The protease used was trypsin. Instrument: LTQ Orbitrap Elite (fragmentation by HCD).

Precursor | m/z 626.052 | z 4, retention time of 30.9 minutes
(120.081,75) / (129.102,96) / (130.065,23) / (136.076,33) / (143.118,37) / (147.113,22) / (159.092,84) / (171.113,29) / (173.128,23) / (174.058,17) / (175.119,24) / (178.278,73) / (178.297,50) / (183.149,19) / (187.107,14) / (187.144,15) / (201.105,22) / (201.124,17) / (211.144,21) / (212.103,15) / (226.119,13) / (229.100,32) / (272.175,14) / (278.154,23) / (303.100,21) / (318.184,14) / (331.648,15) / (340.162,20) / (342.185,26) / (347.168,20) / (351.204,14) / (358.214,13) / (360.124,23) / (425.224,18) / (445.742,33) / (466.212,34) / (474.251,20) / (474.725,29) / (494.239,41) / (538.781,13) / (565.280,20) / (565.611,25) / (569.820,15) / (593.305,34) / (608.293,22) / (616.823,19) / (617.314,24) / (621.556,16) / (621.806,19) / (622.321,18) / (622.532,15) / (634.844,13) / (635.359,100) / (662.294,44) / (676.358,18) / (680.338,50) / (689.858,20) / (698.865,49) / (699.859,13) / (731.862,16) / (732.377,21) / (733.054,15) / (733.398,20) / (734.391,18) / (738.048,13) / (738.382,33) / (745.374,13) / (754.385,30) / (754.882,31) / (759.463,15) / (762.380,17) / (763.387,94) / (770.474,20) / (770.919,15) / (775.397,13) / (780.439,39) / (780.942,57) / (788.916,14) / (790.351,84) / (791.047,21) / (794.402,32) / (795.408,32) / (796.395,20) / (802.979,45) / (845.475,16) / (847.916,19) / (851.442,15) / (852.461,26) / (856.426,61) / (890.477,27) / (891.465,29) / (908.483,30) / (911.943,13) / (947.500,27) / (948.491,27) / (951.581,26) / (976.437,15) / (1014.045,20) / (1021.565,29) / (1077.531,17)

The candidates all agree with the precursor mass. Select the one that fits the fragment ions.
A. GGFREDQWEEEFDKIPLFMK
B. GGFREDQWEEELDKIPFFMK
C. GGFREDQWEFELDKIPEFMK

Choice A, GGFREDQWEEEFDKIPLFMK. Matching b and y ions: 14 for A, 12 for B and 11 for C.

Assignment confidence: 0.99
Fragment annotation: y1 +K = 147.113, y2 +M = 278.154, y3 +F = 425.224, y5 +PL = 635.359, y5²⁺ = 318.184, y9²⁺ = 569.820, y11²⁺ +EE = 698.865, y12²⁺ +E = 763.387, y13²⁺ +W = 856.426, y18³⁺ = 796.395, b6 = 662.294, b6²⁺ = 331.648, b7 +Q = 790.351, b8 +W = 976.437, y1-H2O = 129.102, y11-H2O²⁺ = 689.858, y12-H2O²⁺ = 754.385, y13-NH3²⁺ = 847.916, y14-NH3²⁺ = 911.943, p-H2O⁴⁺ = 621.556, int. PLF = 358.214, imm(F) = 120.081, imm(W) = 159.092, p-H2O⁴⁺ iso1 = 621.806, y12-H2O²⁺ iso1 = 754.882